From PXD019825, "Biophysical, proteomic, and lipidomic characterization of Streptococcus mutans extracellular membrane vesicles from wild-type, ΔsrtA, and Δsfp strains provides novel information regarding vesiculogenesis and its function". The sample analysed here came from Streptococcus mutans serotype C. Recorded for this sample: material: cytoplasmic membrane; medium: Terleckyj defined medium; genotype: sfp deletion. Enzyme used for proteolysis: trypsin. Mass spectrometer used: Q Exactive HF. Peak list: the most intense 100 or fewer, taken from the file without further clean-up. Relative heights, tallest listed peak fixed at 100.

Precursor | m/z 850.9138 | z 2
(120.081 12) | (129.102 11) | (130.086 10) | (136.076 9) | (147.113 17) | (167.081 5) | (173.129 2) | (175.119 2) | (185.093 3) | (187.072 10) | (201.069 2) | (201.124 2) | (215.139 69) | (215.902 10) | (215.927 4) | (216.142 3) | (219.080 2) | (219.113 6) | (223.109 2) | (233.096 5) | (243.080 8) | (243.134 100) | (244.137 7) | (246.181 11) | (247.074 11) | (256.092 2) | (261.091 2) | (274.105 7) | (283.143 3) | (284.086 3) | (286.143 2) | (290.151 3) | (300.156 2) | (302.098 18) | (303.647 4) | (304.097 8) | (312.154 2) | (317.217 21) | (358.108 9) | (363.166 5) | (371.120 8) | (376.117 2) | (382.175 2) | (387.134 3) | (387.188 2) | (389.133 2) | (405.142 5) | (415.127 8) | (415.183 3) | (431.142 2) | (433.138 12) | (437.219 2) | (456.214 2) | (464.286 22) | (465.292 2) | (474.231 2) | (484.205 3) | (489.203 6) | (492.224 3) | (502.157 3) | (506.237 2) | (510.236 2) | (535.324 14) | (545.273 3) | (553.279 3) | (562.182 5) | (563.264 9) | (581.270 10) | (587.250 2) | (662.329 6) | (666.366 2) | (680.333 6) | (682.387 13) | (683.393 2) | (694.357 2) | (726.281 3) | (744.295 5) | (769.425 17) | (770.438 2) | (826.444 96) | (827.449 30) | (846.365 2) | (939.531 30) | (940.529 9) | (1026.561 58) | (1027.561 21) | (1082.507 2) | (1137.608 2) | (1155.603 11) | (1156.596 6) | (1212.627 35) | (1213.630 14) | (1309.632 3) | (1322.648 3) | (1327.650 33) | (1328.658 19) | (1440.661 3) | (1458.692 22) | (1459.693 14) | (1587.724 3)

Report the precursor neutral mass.
Using (m/z − 1.00728) × 2, the mass is 1699.813 Da.

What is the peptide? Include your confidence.
IEMDGESIGSFAFAVK [confident]

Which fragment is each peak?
[(243.134, "b2"), (826.444, "y8"), (215.139, "a2"), (1026.561, "y10"), (1212.627, "y12"), (1327.650, "y13"), (827.449, "y8 M+1"), (939.531, "y9"), (1458.692, "y14"), (464.286, "y4"), (317.217, "y3"), (1027.561, "y10 M+1"), (1328.658, "y13 M+1"), (302.098, "int. DGE"), (147.113, "y1"), (769.425, "y7"), (535.324, "y5"), (1213.630, "y12 M+1"), (1459.693, "y14 M+1"), (682.387, "y6"), (433.138, "int. EMDG"), (120.081, "immonium F"), (129.102, "y1-18"), (246.181, "y2"), (1155.603, "y11"), (247.074, "int. MD"), (187.072, "int. GE"), (130.086, "y1-17"), (358.108, "int. EMD-18"), (940.529, "y9 M+1"), (304.097, "int. MDG"), (243.080, "int. EM-18"), (244.137, "b2 M+1"), (274.105, "int. GES"), (489.203, "b4"), (219.113, "int. FA"), (363.166, "int. GSFA"), (233.096, "int. EM-28"), (290.151, "int. AFA"), (1309.632, "y13-18"), (1587.724, "y15"), (216.142, "a2 M+1"), (284.086, "int. DGE-18"), (683.393, "y6 M+1"), (201.124, "int. SI"), (437.219, "int. FAFA"), (256.092, "int. GES-18"), (173.129, "int. SI-28"), (219.080, "int. MD-28"), (465.292, "y4 M+1"), (389.133, "int. DGES"), (261.091, "int. EM"), (376.117, "int. EMD"), (387.188, "int. GESI")]